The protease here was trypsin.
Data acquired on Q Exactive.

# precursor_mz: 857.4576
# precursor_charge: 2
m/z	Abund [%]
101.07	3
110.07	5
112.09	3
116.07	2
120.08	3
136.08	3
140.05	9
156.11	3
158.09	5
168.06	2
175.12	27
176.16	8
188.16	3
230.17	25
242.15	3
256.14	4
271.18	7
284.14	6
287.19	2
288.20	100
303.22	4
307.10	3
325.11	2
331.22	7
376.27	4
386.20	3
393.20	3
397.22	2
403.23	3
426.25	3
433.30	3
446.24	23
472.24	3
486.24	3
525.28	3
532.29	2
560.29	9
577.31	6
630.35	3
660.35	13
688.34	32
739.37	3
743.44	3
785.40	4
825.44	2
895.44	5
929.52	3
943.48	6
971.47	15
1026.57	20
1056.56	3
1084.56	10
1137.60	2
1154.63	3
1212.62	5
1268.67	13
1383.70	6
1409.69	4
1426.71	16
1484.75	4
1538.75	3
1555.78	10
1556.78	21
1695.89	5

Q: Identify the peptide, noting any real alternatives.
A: [TMT6plex]-TDNQPWIQVDLR
Estimated confidence: high, 99%
Also possible: none found

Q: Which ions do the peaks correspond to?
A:
y_2 288.20
b_4 688.34
y_1 175.12
intact tag 230.17
b_2 446.24
y_8 1026.57
b_10 1426.71
b_6 971.47
y_10 1268.67
a_4 660.35
b_7 1084.56
b_3 560.29
y_2-NH3 271.18
b_1 331.22
internal PW 284.14
y_11 1383.70
a_6 943.48
b_8 1212.62
y_1-NH3 158.09
b_10-NH3 1409.69
internal PW-CO 256.14
b_5 785.40
a_1 303.22
y_5 630.35
y_6 743.44
internal IQ 242.15
internal QPWI 525.28
imm. Q 101.07
y_3-NH3 386.20
a_7 1056.56
y_9 1154.63
y_3 403.23
imm. R-NH3 112.09
internal PWIQVD 739.37
y_7 929.52
y_9-NH3 1137.60
a_3 532.29
internal PWI 397.22